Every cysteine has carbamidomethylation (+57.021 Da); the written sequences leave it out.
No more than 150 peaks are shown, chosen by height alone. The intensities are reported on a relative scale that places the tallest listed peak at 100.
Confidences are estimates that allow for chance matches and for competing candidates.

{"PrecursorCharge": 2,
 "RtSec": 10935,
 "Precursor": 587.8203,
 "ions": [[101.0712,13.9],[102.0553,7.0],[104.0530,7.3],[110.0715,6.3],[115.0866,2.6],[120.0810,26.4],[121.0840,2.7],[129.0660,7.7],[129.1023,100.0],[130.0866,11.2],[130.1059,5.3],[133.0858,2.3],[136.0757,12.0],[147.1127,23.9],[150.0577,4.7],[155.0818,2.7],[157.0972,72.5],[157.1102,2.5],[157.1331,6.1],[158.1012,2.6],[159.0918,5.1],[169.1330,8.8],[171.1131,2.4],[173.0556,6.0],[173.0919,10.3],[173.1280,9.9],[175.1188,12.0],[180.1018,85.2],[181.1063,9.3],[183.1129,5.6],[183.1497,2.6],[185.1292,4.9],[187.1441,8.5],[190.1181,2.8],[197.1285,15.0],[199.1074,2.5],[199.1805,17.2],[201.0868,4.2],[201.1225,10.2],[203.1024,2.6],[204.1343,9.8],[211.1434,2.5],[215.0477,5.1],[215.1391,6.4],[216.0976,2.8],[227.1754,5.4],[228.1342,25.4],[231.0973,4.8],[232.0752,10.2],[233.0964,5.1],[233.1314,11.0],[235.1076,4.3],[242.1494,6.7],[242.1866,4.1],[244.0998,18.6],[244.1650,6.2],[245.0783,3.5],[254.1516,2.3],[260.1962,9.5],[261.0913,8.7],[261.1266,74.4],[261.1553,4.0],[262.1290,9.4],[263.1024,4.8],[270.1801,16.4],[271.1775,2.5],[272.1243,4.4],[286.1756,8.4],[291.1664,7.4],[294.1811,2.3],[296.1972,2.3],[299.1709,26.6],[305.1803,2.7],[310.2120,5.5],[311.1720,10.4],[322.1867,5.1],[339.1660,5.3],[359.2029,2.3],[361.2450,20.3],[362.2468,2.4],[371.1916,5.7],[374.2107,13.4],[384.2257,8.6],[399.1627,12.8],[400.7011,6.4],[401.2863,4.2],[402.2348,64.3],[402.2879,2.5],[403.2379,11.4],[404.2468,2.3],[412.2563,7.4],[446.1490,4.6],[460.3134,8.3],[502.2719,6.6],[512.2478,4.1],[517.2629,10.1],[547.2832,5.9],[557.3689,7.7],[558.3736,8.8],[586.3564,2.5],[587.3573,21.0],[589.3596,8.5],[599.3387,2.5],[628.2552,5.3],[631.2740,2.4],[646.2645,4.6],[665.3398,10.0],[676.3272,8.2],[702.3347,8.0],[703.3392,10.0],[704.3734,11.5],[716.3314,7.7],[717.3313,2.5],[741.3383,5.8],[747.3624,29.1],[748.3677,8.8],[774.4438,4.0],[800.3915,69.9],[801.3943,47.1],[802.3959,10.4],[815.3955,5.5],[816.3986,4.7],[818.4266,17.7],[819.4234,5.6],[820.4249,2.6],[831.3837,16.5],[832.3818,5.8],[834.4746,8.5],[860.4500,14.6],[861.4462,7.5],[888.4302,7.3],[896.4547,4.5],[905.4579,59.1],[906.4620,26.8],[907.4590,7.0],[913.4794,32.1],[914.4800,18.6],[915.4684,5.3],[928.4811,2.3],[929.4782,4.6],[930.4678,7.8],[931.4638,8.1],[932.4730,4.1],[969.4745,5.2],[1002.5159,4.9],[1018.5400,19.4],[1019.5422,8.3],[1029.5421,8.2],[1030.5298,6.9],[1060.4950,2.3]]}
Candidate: (+43.01)-LLSNDEVTIK
ID confidence: 0.99
PTMs: carbamylation on the N-terminus | Chemical formula: C50H87N13O19 | Cleavages seen: 7 of 9 | Taxon: Homo sapiens | Stretches of unproven order: N4-E6
Fragment ions: 102.0553 imm. E, 129.1023 a1+, 130.0866 y1-NH3+, 130.1059 a1+ isotope, 147.1127 y1+, 157.0972 b1+, 158.1012 b1+ isotope, 242.1866 a2+, 260.1962 y2+, 270.1801 b2+, 286.1756 y5-H2O++, 361.2450 y3+, 362.2468 y3+ isotope, 446.1490 internal-SNDE, 460.3134 y4+, 818.4266 y7+, 819.4234 y7+ isotope, 820.4249 y7+ 2nd isotope, 888.4302 y8-NH3+, 905.4579 y8+, 906.4620 y8+ isotope, 907.4590 y8+ 2nd isotope, 1018.5400 y9+, 1019.5422 y9+ isotope

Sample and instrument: Source organism: Homo sapiens. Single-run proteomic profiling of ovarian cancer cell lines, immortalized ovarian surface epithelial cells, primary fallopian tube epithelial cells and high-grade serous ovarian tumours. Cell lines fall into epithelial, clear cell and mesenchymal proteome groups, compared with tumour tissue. Recorded for this sample: material: cell line; strain: SNU119. Cleaved with trypsin. Fragmented by HCD.